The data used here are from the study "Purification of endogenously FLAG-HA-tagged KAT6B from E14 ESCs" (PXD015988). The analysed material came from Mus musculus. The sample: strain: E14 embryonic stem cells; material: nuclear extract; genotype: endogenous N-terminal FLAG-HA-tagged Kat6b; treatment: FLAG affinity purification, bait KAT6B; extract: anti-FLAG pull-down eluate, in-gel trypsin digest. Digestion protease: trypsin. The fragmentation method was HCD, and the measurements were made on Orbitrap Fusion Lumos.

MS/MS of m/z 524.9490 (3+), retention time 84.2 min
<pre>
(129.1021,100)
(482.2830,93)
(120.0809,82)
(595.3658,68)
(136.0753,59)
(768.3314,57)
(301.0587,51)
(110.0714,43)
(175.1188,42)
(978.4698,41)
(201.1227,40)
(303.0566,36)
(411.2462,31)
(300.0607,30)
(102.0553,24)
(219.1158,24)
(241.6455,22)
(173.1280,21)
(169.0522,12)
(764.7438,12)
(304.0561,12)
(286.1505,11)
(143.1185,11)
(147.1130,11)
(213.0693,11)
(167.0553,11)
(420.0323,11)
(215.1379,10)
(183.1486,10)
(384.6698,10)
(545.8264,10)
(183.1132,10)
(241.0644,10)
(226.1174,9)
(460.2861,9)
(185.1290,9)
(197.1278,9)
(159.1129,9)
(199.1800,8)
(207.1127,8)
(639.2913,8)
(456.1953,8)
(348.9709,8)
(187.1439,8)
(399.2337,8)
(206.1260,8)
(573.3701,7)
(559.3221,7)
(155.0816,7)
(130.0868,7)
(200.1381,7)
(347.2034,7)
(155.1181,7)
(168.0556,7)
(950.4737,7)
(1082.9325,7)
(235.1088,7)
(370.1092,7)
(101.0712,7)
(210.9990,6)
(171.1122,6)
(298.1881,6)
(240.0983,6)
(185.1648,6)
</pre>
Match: C[Pyro-carbamidomethyl]PELREPLLAHVR, 75%
Observed mass: 1571.825 Da
Peak identities: y(1) 175.1188 | y(3) 411.2462 | y(3)²⁺ 206.1260 | y(4) 482.2830 | y(4)²⁺ 241.6455 | y(5) 595.3658 | y(5)²⁺ 298.1881 | y(9)²⁺ 545.8264 | b(2) 241.0644 | b(3) 370.1092 | b(5) 639.2913 | b(6) 768.3314 | b(6)²⁺ 384.6698 | b(8) 978.4698 | a(2) 213.0693 | a(8) 950.4737 | internal ELR 399.2337 | imm E 102.0553 | imm H 110.0714